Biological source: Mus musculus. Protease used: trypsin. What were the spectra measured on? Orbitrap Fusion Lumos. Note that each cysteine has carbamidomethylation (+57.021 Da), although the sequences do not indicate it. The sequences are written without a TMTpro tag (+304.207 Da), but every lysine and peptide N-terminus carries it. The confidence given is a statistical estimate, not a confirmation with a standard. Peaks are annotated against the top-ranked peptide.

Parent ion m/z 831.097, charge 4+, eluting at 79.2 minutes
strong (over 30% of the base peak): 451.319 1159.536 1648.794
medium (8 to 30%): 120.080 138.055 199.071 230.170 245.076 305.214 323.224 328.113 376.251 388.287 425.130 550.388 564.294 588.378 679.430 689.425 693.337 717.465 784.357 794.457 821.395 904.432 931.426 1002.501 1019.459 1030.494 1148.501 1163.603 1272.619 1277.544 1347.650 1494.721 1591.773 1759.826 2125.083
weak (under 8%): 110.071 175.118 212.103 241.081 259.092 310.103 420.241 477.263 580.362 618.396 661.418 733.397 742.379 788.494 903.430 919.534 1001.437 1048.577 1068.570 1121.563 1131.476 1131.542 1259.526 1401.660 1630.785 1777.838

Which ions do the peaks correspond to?
mz,ion
451.32,y1+ +K
588.38,y2+ +H
689.43,y3+ +T
788.49,y4+ +V
919.53,y5+ +M
1048.58,y6+ +E
1163.60,y7+ +D
420.24,b1+ +D
477.26,b2+ +G
564.29,b3+ +S
693.34,b4+ +E
821.40,b5+ +Q
1347.65,y9-H3PO4+
1494.72,y10-H3PO4+
1591.77,y11-H3PO4+
1648.79,y12-H3PO4+
1777.84,y13-H3PO4+
904.43,b6-H3PO4+
1019.46,b7-H3PO4+
1148.50,b8-H3PO4+
1277.54,b9-H3PO4+
241.08,int(EE-H2O)
245.08,int(DE)
259.09,int(EE)
110.07,imm(H)
120.08,imm(F)
305.21,whole tag

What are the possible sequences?
- DGSEQT[Phospho]DEEAEGPFS[Phospho]DDEMVTHK, 99%

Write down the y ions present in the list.
y1, y2, y3, y4, y5, y6 and y7.

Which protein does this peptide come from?
Receptor expression-enhancing protein 3 (Reep3, Q99KK1), residues 195 to 217.

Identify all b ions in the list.
b1, b2, b3, b4 and b5.

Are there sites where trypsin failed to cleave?
The peptide contains none.